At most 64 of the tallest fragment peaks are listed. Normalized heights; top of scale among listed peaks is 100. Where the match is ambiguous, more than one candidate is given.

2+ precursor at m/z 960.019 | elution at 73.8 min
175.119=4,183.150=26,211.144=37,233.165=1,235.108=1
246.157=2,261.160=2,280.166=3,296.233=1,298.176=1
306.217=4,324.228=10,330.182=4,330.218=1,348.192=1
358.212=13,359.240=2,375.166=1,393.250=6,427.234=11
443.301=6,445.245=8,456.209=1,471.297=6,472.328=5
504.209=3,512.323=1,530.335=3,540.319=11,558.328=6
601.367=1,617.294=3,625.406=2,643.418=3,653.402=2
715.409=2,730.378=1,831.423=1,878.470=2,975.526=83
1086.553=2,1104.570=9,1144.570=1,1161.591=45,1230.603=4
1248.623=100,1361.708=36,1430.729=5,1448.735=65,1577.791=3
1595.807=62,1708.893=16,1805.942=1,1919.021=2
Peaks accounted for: y1 175.12, y2 246.16, y3 359.24, y4 472.33, y5 601.37, y6 715.41, y7 878.47, y8 975.53, y9 1104.57, y10 1161.59, y11 1248.62, y12 1361.71, y13 1448.74, y14 1595.81, y15 1708.89, y16 1805.94, b2 211.14, b3 324.23, b4 471.30, b5 558.33, y9-H2O 1086.55, y10-NH3 1144.57, y11-H2O 1230.60, y13-H2O 1430.73, y14-H2O 1577.79, b3-H2O 306.22, b5-H2O 540.32, b6-H2O 653.40, a2 183.15, a3 296.23, a4 443.30, a5 530.34, precursor 1919.02, internal-IF-CO 233.17, internal-FS 235.11, internal-IF 261.16, internal-IFS-H2O 330.18, internal-IFS 348.19, internal-PIF 358.21, internal-PYN 375.17, internal-PIFS 445.25, internal-EPYN 504.21, internal-PYNEL 617.29, internal-PYNELL 730.38
Rank 1: LPIFSISGEPYNELLAR
Reliability: secure
Source protein: V-type ATP synthase beta chain (atpB, A0A0B7GT84)
Protein positions: 143-159
Neutral mass: 1918.023 Da

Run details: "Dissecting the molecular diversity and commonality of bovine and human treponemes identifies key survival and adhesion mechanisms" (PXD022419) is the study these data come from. Recorded for this sample: organism: Treponema phagedenis; material: cell pellet. Protease used: trypsin. Data were collected on Q Exactive.